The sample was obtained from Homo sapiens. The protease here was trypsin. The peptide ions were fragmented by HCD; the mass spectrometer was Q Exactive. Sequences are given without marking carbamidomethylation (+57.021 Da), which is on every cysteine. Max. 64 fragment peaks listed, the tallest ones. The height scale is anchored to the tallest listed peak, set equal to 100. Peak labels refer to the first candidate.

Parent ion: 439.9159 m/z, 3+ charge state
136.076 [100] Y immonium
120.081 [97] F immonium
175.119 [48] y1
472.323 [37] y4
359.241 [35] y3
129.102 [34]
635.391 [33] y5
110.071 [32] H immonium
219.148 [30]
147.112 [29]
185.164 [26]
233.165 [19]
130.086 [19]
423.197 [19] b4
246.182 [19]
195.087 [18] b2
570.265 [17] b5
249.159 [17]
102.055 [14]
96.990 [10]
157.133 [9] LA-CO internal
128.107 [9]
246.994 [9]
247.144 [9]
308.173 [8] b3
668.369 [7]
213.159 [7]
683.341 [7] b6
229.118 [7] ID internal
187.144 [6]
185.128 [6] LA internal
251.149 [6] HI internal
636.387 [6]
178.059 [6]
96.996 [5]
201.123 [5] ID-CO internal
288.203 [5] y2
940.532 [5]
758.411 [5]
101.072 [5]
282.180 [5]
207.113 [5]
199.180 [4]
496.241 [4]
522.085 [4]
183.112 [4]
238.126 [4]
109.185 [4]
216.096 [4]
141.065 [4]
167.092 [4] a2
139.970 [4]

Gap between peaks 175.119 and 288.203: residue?
A difference of 113.084 is observed; it matches leucine or isoleucine (L/I), residue mass 113.084.

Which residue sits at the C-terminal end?
Residue: arginine (R).

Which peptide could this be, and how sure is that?
GHIDFIYLALR (high, 99%)